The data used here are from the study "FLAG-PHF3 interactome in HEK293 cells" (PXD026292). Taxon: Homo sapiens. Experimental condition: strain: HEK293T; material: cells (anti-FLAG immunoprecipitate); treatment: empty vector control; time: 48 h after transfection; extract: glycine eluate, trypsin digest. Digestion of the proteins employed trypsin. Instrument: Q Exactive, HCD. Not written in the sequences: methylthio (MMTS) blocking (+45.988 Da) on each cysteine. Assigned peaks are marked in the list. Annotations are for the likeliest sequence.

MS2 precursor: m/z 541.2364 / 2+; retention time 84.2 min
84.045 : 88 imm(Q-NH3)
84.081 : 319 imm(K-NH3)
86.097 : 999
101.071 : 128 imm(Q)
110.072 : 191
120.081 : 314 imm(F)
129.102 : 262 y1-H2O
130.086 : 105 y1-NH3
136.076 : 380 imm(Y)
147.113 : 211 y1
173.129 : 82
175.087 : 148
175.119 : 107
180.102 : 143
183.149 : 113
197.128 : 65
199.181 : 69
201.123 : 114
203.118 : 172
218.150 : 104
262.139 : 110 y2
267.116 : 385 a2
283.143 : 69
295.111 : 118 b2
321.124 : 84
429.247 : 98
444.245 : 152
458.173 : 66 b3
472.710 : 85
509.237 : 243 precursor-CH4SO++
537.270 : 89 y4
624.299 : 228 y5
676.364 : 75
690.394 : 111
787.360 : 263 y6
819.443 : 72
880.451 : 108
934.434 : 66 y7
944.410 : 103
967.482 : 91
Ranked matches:
  M[+15.9949]FYSFQDK: 99%
Molecular formula: C50H68N10O15S
Precursor error: -0.4 ppm
Observed mass: 1080.458 Da
Residues the ladder does not order: F5-Q6